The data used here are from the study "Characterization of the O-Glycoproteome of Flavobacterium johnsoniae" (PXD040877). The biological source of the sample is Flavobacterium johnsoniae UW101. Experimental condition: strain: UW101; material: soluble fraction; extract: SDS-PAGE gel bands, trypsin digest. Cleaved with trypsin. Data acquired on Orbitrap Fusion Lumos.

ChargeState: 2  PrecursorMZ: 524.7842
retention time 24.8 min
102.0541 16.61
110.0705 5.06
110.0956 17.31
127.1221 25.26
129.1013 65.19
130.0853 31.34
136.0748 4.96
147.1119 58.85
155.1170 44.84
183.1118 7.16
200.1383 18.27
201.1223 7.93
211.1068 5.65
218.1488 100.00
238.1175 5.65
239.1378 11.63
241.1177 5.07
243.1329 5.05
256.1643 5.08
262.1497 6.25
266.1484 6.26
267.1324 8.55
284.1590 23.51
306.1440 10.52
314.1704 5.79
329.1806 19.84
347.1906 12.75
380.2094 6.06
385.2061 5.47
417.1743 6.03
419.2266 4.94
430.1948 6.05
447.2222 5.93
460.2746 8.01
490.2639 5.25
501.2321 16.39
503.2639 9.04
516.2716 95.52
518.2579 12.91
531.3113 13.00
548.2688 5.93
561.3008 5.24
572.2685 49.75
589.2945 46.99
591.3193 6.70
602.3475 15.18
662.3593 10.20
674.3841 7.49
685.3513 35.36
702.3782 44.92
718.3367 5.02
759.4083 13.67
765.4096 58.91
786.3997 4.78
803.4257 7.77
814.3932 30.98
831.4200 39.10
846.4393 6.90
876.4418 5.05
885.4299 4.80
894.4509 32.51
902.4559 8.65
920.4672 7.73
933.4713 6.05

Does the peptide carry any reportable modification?
Yes. Modification entry: an acetaldehyde adduct on the N-terminus.

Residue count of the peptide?
Residues: 9.

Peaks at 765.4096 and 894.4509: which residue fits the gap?
Taking the difference yields 129.0413, in agreement with glutamate (E), residue mass 129.0426.

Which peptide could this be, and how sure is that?
(+26)-KEYAALEAK - highly likely, 90%

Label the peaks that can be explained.
immonium E at 102.0541, a1 at 127.1221, y1-H2O at 129.1013, y1-NH3 at 130.0853, immonium Y at 136.0748, y1 at 147.1119, b1 at 155.1170, y2-H2O at 200.1383, y2-NH3 at 201.1223, y2 at 218.1488, internal LE at 243.1329, a2 at 256.1643, b2-H2O at 266.1484, b2-NH3 at 267.1324, b2 at 284.1590, internal YAA at 306.1440, internal ALE at 314.1704, y3-H2O at 329.1806, y3 at 347.1906, internal AALE at 385.2061, a3 at 419.2266, b3-NH3 at 430.1948, b3 at 447.2222, y4 at 460.2746, a4 at 490.2639, b4-NH3 at 501.2321, p-NH3(2+) at 516.2716, b4 at 518.2579, y5 at 531.3113, a5 at 561.3008, b5-NH3 at 572.2685, b5 at 589.2945, y6 at 602.3475, a6 at 674.3841, b6-NH3 at 685.3513, b6 at 702.3782, y7 at 765.4096, a7 at 803.4257, b7-NH3 at 814.3932, b7 at 831.4200, y8-H2O at 876.4418, b8-NH3 at 885.4299, y8 at 894.4509, b8 at 902.4559

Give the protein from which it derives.
OmpA/MotB domain protein (Fjoh_2921, A5FFS2), residues 21 to 29.

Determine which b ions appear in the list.
b1, b2, b3, b4, b5, b6, b7 and b8.